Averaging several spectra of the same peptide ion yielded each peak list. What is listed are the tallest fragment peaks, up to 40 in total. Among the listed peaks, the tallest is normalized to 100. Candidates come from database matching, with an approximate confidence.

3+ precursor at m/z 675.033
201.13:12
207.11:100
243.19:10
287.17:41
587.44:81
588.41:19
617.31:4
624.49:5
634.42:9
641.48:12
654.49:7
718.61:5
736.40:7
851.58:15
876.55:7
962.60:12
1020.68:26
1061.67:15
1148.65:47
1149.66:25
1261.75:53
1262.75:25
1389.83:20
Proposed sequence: AYSQALKLEGIDFAELVR 90%
Modifications: none
Matched intensity: 76%
Assigned peaks: 587.44 y5, 962.60 y8, 1148.65 y10, 1261.75 y11, 1389.83 y12, 851.58 y15^2, 634.42 b6, 1061.67 b10, 617.31 b6-NH3, 207.11 a2, 588.41 y5 M+1, 1149.66 y10 M+1, 1262.75 y11 M+1

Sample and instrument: The sample was taken from Zea mays. Fragmentation was carried out by HCD. Fragment tolerance: 0.5 m/z.